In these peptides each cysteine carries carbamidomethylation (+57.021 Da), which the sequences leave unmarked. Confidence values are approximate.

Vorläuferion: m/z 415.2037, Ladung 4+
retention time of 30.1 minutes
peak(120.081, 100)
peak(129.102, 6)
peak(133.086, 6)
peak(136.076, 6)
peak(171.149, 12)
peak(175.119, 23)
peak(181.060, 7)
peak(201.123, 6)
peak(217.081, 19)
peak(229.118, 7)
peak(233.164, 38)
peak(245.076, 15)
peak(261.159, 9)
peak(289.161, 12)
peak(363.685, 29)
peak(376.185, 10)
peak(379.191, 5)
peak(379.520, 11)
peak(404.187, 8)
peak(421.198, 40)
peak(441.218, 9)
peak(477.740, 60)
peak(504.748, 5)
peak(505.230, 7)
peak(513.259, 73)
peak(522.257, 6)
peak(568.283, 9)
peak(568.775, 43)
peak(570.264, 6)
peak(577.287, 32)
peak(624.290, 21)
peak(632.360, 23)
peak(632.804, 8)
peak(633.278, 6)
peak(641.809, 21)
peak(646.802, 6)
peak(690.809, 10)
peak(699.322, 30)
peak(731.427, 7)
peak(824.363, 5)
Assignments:
* 175.119 = y1
* 441.218 = y3
* 570.264 = y4
* 363.685 = y5++
* 421.198 = y6++
* 477.740 = y7++
* 513.259 = y8++
* 577.287 = y9++
* 641.809 = y10++
* 699.322 = y11++
* 261.159 = b2
* 376.185 = b3
* 505.230 = b4
* 824.363 = y6-NH3
* 504.748 = y8-NH3++
* 568.283 = y9-H2O++
* 568.775 = y9-NH3++
* 632.804 = y10-H2O++
* 690.809 = y11-NH3++
* 233.164 = a2
* 201.123 = LD-CO internal
* 217.081 = DE-CO internal
* 229.118 = LD internal
* 245.076 = DE internal
* 120.081 = immonium F
Candidate: FLDEQAIDREHER
Confidence in the match: 0.99
Lower-ranked matches: -
Elemental formula: C70H108N22O25
Theoretical neutral mass: 1656.7856 Da
Matched intensity: 81%
Source protein: A-kinase anchor protein 9 (AKAP9, Q99996)
Residues: 2068-2080
Observed mass: 1656.786 Da
Order not shown by the fragments: F1-L2, H11-E12

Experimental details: The analysed material came from Homo sapiens. Proteolysis was carried out with trypsin. Fragmentation = HCD.